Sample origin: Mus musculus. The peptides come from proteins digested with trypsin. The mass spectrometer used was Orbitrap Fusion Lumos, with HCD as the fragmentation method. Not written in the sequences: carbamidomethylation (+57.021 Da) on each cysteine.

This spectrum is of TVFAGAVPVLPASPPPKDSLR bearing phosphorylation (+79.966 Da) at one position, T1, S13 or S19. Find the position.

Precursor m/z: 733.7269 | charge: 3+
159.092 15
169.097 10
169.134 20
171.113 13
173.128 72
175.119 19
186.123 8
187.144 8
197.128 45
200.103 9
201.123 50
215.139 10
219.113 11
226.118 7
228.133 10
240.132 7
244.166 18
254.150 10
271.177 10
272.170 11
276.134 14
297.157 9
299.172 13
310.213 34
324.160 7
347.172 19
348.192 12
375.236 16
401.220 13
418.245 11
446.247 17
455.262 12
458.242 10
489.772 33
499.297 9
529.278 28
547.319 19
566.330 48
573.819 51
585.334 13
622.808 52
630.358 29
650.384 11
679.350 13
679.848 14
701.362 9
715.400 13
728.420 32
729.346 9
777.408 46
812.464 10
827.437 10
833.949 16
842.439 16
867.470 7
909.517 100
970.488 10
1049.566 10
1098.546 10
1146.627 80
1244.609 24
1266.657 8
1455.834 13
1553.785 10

Supporting ion data: y3 at 375.236, y8^2+ at 455.262 and y8 at 909.517. Fit: S13, not S19. Take b2 at 201.123, y11^2+ at 622.808 and y14^2+ at 777.408: this evidence fits S13 and not T1. The peptide is TVFAGAVPVLPAS[Phospho]PPPKDSLR, with the modification on S13.

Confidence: secure
Assignments:
mz,ion
175.119,y1
375.236,y3
812.464,y7
909.517,y8
455.262,y8^2+
1244.609,y11
622.808,y11^2+
679.350,y12^2+
777.408,y14^2+
1049.566,y20^2+
201.123,b2
348.192,b3
271.177,y2-17
489.772,y9-98^2+
1146.627,y11-98
573.819,y11-98^2+
630.358,y12-98^2+
1455.834,y14-98
728.420,y14-98^2+
401.220,b4-18
458.242,b5-18
529.278,b6-18
173.128,a2
169.097,int. PA
169.134,int. VP-28
171.113,int. AV
197.128,int. VP
200.103,int. AGA
219.113,int. FA
228.133,int. GAV
276.134,int. FAG
299.172,int. AGAV
310.213,int. PVL
347.172,int. FAGA
679.848,y12^2+ isotope